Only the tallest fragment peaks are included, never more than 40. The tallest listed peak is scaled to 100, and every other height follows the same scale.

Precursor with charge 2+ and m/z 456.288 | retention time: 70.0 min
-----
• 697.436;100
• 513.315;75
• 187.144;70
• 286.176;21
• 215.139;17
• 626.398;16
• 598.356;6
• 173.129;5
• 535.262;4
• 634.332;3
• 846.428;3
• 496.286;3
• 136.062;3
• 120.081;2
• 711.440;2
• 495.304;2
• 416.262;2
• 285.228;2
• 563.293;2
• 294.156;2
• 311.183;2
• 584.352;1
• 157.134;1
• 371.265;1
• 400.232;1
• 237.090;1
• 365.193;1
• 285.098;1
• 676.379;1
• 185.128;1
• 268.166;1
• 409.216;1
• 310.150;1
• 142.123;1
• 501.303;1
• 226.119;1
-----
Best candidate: TIALPGRAL
Confidence in the match: fair, 65%
Competing matches: ITALPARGL (speculative, 30%)
More than one peptide fits the precursor and some of the fragments.
Peak identities (top candidate): 185.128 is y2-H2O | 187.144 is a2 | 215.139 is b2 | 268.166 is b3-H2O | 286.176 is b3 | 311.183 is int PGR | 416.262 is y4 | 496.286 is y5-NH3 | 513.315 is y5 | 626.398 is y6 | 697.436 is y7

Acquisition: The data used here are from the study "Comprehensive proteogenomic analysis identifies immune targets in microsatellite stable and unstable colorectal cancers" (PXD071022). The sample comes from Homo sapiens. Sample conditions: material: primary tumor tissue (colon); clinical group: gastrointestinal stromal tumor; extract: HLA class I peptides (W6/32 immunoprecipitation). Protease: none. The mass spectrometer used for acquisition was Orbitrap Ascend.